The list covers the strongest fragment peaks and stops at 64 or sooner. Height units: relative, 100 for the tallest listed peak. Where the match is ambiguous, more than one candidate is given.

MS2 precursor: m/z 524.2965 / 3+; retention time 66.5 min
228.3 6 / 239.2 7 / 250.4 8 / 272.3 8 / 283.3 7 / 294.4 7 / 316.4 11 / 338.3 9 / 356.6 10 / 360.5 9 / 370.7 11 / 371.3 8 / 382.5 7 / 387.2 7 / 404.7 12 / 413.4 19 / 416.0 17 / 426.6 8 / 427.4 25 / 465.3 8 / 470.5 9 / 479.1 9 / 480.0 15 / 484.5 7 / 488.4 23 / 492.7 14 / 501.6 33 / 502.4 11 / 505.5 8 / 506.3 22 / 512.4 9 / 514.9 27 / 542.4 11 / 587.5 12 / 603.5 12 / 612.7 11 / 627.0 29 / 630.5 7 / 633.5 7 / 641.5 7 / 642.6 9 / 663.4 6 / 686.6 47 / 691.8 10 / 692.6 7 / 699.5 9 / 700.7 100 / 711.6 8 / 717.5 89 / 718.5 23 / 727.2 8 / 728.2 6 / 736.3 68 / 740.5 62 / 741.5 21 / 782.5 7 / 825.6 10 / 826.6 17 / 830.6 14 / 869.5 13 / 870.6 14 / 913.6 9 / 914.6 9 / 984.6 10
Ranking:
#1 LNEIAAVSDAVTVIR (very likely, 90%)
Mods: none
Chemical formula: C68H119N19O23
Matched intensity: 12%
Bonds covered: 6 of 14
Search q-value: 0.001
Protein: Putative multiple sugar transport system ATP-binding protein (SAMN02745229_01099, A0A1M5WP58)
Location: 205-219
What each peak is:
b2+ 228.3
y5++ 294.4
y4+ 488.4
b10++ 492.7
b11++ or y11-H2O++ 542.4
y5+ 587.5
b13-H2O++ 633.5
y6-NH3+ 641.5
b13++ 642.6
y13-H2O++ 663.4
b7+ 711.6
b9+ 913.6
b10+ 984.6

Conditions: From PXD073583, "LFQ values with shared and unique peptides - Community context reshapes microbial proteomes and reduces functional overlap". The sample: medium: YCFA medium. The digesting enzyme was trypsin. The data were collected using CID fragmentation. Fragment m/z values are accurate only to about 0.5.